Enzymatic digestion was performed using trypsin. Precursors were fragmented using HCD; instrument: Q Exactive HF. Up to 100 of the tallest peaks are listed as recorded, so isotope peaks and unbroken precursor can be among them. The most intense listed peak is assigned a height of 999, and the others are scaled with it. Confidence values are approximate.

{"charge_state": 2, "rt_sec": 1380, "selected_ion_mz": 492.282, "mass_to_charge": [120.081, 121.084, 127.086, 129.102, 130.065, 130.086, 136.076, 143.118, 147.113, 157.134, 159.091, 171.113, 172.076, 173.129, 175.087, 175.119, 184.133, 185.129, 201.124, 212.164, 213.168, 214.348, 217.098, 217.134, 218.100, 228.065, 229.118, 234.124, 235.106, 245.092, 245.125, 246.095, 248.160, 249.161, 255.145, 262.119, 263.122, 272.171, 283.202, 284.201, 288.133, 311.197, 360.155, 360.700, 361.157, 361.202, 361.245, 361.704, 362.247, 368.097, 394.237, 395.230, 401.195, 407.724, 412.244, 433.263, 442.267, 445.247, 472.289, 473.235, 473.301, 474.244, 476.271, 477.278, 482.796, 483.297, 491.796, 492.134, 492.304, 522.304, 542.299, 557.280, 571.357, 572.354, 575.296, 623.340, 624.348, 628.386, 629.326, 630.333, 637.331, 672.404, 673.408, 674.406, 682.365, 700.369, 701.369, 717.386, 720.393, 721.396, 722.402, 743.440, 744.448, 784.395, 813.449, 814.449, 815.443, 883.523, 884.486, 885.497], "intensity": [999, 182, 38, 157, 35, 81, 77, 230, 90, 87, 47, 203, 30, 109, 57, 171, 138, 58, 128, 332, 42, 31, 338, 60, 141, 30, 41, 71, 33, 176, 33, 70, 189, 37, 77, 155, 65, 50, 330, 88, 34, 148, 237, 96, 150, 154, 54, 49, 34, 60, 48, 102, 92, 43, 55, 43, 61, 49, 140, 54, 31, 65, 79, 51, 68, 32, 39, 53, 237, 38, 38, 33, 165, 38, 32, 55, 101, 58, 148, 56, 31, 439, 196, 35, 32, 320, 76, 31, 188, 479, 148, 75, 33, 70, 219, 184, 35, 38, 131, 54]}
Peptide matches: {"VAIASFFTK": 0.99}
PTMs: none
Molecular formula: C48H74N10O12
Theoretical neutral mass: 982.5488 Da
Intensity explained: 33%
Measured neutral mass: 982.549 Da
Explained peaks: 120.081: imm F; 700.369: y6; 143.118: a2; 813.449: y7; 171.113: b2; 248.160: y2; 814.449: y7 M+1; 121.084: imm F M+1; 129.102: y1-H2O; 629.326: y5; 884.486: y8; 395.230: y3; 147.113: y1; 284.201: b3; 130.086: y1-NH3; 701.369: y6 M+1; 442.267: b5; 630.333: y5 M+1; 885.497: y8 M+1; 542.299: y4; 249.161: y2 M+1; 682.365: y6-H2O